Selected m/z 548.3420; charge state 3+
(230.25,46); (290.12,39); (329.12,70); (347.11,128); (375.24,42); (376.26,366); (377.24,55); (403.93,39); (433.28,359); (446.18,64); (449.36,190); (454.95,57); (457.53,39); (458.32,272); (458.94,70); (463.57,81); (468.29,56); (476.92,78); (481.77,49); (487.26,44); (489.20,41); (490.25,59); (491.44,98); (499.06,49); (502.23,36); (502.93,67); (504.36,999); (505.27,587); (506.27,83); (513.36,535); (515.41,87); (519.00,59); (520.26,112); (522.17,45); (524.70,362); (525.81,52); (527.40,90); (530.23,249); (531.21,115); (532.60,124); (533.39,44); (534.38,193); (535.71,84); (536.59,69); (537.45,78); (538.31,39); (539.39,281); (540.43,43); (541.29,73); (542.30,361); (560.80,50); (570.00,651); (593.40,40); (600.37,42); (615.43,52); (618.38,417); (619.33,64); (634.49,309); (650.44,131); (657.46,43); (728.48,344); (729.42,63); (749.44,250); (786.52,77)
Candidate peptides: {"(tmt)-AASVGLPTVLEK(tmt)": "confident"}
Chemical formula: C69[13C]8H133N15[15N]2O21; Precursor error: -1.8 ppm; Explained intensity: 51%; Cleavages seen: 6 of 11; Protein match: Peroxisomal bifunctional enzyme (Ehhadh, P07896); Organism: Rattus norvegicus; Observed mass: 1642.004 Da
Peak labels: 504.36 b9-H2O 2+, 570.00 b10 2+, 513.36 b9 2+, 618.38 y3, 376.26 y1, 542.30 parent-H2O 3+, 728.48 b6, 634.49 b11 2+, 458.32 y6 2+, 534.38 y8-H2O 2+, 449.36 y6-H2O 2+, 463.57 b8 2+, 619.33 y3 13C, 729.42 b6 13C, 377.24 y1 13C, 615.43 b5, 487.26 y2-H2O, 600.37 y3-H2O

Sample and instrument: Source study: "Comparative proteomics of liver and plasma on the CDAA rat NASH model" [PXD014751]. Organism of origin: Rattus norvegicus. Experimental condition: strain: Han Wistar (RjHan:WI); time: 12 weeks on diet; diet: CDAA and CSAA animals mixed in one TMT plex. Digested with trypsin. Instrument: Orbitrap Fusion Lumos; fragmentation: CID. Fragment m/z values are accurate only to about 0.5.